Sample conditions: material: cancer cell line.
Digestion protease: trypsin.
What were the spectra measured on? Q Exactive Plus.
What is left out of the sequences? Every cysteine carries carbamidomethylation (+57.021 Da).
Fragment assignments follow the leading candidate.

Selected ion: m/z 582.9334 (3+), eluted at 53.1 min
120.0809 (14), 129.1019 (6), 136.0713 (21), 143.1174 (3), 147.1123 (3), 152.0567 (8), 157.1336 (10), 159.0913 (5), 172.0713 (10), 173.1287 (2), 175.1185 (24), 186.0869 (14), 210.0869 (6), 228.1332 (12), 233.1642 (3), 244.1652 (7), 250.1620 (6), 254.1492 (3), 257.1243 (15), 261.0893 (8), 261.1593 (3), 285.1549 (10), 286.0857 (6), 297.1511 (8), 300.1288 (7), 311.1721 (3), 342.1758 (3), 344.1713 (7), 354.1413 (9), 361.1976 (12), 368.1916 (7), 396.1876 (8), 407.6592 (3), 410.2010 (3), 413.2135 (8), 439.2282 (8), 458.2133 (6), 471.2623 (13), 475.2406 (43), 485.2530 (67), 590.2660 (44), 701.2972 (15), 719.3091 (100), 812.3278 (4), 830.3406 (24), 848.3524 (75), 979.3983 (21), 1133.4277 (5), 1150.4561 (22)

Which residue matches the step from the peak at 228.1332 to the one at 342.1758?
Gap of 114.0426 observed, consistent with residue mass 114.0429 for asparagine (N).

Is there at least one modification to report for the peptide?
No.

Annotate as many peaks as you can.
159.0913 -> Imm-W, 172.0713 -> internal-GN, 175.1185 -> y1, 186.0869 -> internal-NA, 228.1332 -> b3, 257.1243 -> internal-NAA, 261.0893 -> internal-ME, 285.1549 -> internal-GIN, 342.1758 -> b4, 344.1713 -> y2-NH3, 361.1976 -> y2, 396.1876 -> b5-NH3, 413.2135 -> b5, 458.2133 -> y3-NH3, 475.2406 -> y3, 590.2660 -> y4, 701.2972 -> y5-H2O, 719.3091 -> y5, 830.3406 -> y6-H2O, 848.3524 -> y6, 979.3983 -> y7, 1133.4277 -> y9-NH3, 1150.4561 -> y9

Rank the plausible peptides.
GGINAALGNMEEDNWR (confidence 0.99)

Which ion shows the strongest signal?
The peak at m/z 719.3091 belongs to y5, i.e. the last 5 residues (EDNWR), charge 1+.